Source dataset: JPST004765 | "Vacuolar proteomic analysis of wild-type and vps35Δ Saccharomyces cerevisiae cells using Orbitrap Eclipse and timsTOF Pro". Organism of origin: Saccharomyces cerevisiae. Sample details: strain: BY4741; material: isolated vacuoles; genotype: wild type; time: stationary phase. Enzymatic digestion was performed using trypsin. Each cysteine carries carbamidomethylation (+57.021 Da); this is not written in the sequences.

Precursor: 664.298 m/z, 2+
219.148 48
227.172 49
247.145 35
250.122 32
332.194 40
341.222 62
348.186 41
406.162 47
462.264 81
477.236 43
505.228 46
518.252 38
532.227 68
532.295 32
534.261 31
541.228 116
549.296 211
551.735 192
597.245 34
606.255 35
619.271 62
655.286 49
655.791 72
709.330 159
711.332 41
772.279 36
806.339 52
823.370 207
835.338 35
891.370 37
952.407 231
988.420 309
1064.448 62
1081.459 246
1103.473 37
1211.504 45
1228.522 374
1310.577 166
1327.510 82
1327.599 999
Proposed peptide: VFEENCSSSLR
Confidence in the match: 99%
Could also be: none close
PTMs: only the fixed ones
Formula: C54H86N16O21S
Monoisotopic mass: 1326.5874 Da
Matched intensity: 71%
Cleavages seen: 7 of 10
Protein: Calcium-transporting ATPase 2 (PMC1, P38929)
Position in protein: 486-496
Protein's organism: Saccharomyces cerevisiae
Neutral mass: 1326.581 Da
Residues whose order the peaks leave open: S8-R11
Fragment ions:
| m/z | ion |
|---|---|
| 462.264 | y4 |
| 549.296 | y5 |
| 709.330 | y6 |
| 823.370 | y7 |
| 952.407 | y8 |
| 1081.459 | y9 |
| 541.228 | y9^2+ |
| 1228.522 | y10 |
| 247.145 | b2 |
| 505.228 | b4 |
| 619.271 | b5 |
| 806.339 | y7-NH3 |
| 532.227 | y9-H2O^2+ |
| 1211.504 | y10-NH3 |
| 606.255 | y10-NH3^2+ |
| 219.148 | a2 |
| 348.186 | a3 |
| 477.236 | a4 |
| 655.286 | prec-H2O^2+ |
| 655.791 | prec-NH3^2+ |
| 1327.599 | prec |
| 406.162 | internal FEE |